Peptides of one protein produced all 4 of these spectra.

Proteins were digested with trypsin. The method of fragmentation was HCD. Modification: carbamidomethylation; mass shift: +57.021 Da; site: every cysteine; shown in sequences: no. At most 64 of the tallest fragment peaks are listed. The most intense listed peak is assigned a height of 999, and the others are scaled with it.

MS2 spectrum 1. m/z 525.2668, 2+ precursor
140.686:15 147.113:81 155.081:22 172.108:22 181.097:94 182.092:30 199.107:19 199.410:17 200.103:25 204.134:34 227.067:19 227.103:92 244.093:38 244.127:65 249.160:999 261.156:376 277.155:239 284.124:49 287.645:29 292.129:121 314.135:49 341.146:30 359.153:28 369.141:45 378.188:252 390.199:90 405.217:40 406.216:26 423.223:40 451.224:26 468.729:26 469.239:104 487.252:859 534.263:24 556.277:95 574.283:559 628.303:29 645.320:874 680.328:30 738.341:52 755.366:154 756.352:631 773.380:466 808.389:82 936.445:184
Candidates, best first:
1. LYQASPEGGK, almost certain, 99%
Fragment assignments: 249.160 -> a2 | 645.320 -> y7 | 487.252 -> y5 | 756.352 -> y8-NH3 | 574.283 -> y6 | 773.380 -> y8 | 261.156 -> y3 | 378.188 -> y8-H2O++ | 277.155 -> b2 | 936.445 -> y9 | 755.366 -> y8-H2O | 292.129 -> int YQ | 469.239 -> y5-H2O | 556.277 -> y6-H2O | 227.103 -> int PE | 390.199 -> y4 | 147.113 -> y1 | 244.127 -> y5++ | 314.135 -> int SPE | 284.124 -> int PEG | 405.217 -> b3 | 244.093 -> int EGG | 204.134 -> y2 | 341.146 -> int PEGG | 287.645 -> y6++ | 468.729 -> y9++ | 200.103 -> int QA | 172.108 -> int QA-CO | 199.107 -> int PE-CO

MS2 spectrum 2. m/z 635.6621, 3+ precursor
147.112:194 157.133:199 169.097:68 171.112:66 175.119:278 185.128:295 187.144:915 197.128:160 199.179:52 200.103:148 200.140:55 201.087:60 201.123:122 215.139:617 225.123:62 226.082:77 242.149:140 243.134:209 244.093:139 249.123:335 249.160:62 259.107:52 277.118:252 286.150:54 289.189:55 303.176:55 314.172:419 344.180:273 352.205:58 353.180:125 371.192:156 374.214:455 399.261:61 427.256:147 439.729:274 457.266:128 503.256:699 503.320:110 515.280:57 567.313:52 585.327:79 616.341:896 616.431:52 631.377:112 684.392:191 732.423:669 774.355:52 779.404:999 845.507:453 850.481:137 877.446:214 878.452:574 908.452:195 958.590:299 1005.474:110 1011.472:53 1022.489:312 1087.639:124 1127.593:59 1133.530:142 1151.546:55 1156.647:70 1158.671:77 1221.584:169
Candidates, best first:
1. TLELQVAQNEYLEAQR, almost certain, 99%
Fragment assignments: 779.404 -> y6 | 187.144 -> a2 | 616.341 -> y5 | 503.256 -> y4 | 215.139 -> b2 | 374.214 -> y3 | 314.172 -> int LEA | 1022.489 -> y8 | 175.119 -> y1 | 344.180 -> b3 | 243.134 -> int LE | 908.452 -> y7 | 684.392 -> b6 | 1221.584 -> y10 | 197.128 -> b2-H2O | 371.192 -> int ELQ | 200.103 -> int AQ | 1133.530 -> y9-NH3 | 242.149 -> int LQ | 244.093 -> int NE | 457.266 -> b4 | 353.180 -> int ELQ-H2O | 585.327 -> b5 | 226.082 -> int NE-H2O | 171.112 -> int VA | 225.123 -> int LE-H2O | 201.087 -> int EA | 303.176 -> y2 | 286.150 -> y2-NH3 | 567.313 -> b5-H2O

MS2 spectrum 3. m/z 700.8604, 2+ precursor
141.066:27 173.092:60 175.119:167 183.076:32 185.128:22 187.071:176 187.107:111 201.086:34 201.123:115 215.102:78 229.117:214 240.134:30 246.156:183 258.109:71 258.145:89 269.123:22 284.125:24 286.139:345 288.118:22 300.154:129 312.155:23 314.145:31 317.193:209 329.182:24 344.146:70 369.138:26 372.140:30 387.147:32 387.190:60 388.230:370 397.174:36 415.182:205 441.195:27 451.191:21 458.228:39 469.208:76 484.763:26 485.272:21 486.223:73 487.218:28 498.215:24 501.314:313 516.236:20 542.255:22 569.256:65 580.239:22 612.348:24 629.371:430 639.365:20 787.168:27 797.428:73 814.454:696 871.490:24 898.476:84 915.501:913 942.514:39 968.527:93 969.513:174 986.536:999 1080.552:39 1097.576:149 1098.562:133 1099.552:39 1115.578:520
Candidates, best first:
1. ADVEATNAQLAAAR, almost certain, 99%
Fragment assignments: 986.536 -> y10 | 915.501 -> y9 | 814.454 -> y8 | 1115.578 -> y11 | 629.371 -> y6 | 388.230 -> y4 | 286.139 -> b3 | 501.314 -> y5 | 229.117 -> int VE | 317.193 -> y3 | 415.182 -> b4 | 246.156 -> y2 | 187.071 -> b2 | 969.513 -> y10-NH3 | 175.119 -> y1 | 1097.576 -> y11-H2O | 1098.562 -> y11-NH3 | 300.154 -> int VEA | 201.123 -> int VE-CO | 187.107 -> int DV-CO | 968.527 -> y10-H2O | 258.145 -> a3 | 898.476 -> y9-NH3 | 215.102 -> int DV | 797.428 -> y8-NH3 | 486.223 -> b5 | 344.146 -> int DVE | 569.256 -> b6-H2O | 173.092 -> int AT | 387.190 -> a4 | 458.228 -> a5 | 397.174 -> b4-H2O | 201.086 -> int EA | 183.076 -> int EA-H2O | 314.145 -> int NAQ | 484.763 -> y10-H2O++ | 612.348 -> y6-NH3 | 185.128 -> int LA

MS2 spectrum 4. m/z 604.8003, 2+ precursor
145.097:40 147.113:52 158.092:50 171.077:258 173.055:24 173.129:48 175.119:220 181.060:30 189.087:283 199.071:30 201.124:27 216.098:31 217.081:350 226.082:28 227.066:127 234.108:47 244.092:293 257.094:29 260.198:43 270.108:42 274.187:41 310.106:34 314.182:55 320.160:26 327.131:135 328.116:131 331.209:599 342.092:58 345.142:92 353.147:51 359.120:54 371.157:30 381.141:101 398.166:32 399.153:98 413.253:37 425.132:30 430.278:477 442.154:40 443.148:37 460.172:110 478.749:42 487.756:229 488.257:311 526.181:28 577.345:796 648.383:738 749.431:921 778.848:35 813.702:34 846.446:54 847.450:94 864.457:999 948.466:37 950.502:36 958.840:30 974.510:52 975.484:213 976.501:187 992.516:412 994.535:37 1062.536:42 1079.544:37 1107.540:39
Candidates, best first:
1. TDQDTAFVGVR, almost certain, 99%
Fragment assignments: 864.457 -> y8 | 749.431 -> y7 | 577.345 -> y5 | 648.383 -> y6 | 331.209 -> y3 | 430.278 -> y4 | 992.516 -> y9 | 217.081 -> b2 | 244.092 -> int DQ | 189.087 -> a2 | 487.756 -> y9-H2O++ | 175.119 -> y1 | 975.484 -> y9-NH3 | 327.131 -> b3-H2O | 328.116 -> b3-NH3 | 460.172 -> b4 | 345.142 -> b3 | 314.182 -> y3-NH3 | 846.446 -> y8-H2O | 359.120 -> int DQD | 974.510 -> y9-H2O | 158.092 -> y1-NH3 | 274.187 -> y2 | 442.154 -> b4-H2O | 1107.540 -> y10 | 413.253 -> y4-NH3 | 216.098 -> int DQ-CO | 199.071 -> b2-H2O | 320.160 -> int TAF

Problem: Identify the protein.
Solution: Outer membrane protein (B9G79_04065, A0A1Z3ND76, Bdellovibrio bacteriovorus).

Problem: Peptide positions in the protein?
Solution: TLELQVAQNEYLEAQR (222-237), ADVEATNAQLAAAR (276-289), TDQDTAFVGVR (328-338), LYQASPEGGK (452-461).

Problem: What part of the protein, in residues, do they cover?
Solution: 11% coverage, from 51 of 461 residues.